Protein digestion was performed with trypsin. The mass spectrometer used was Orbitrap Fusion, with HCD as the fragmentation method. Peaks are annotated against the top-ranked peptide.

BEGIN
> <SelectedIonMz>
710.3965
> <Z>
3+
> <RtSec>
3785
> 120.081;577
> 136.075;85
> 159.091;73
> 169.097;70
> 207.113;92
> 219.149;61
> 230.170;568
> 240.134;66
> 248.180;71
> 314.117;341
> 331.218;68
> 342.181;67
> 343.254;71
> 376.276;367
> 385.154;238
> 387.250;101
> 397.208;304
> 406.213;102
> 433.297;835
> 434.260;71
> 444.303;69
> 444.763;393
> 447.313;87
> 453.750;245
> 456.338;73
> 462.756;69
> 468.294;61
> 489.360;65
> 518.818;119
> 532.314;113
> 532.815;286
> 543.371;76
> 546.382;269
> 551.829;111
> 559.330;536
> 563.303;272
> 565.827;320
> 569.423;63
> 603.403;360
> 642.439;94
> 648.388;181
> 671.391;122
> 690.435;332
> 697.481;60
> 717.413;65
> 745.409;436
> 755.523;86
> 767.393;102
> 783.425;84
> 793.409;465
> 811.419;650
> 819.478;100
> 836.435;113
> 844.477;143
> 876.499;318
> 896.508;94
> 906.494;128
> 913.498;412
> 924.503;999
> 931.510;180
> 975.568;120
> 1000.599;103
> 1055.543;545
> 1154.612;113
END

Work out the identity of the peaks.
376.276 [y1 +K[+229.1629]], 433.297 [y2 +G], 546.382 [y3 +L], 603.403 [y4 +G], 690.435 [y5 +S], 819.478 [y6 +E], 876.499 [y7 +G], 975.568 [y8 +V], 434.260 [b2 +[+229.1629]-GF], 563.303 [b3 +E], 811.419 [b5 +FT], 924.503 [b6 +L], 1055.543 [b7 +M], 1154.612 [b8 +V], 793.409 [b5-H2O], 906.494 [b6-H2O], 783.425 [a5], 896.508 [a6], 120.081 [imm F], 230.170 [whole tag]

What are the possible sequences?
1. [+229.1629]-GFEFTLMVVGESGLGK[+229.1629], 99%

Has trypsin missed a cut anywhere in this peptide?
None were missed.

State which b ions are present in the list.
b2, b3, b5, b6, b7 and b8.

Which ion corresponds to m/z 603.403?
The peak at m/z 603.403 is y4: the last 4 residues (GLGK), charge 1+.

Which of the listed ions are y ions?
y1, y2, y3, y4, y5, y6, y7 and y8.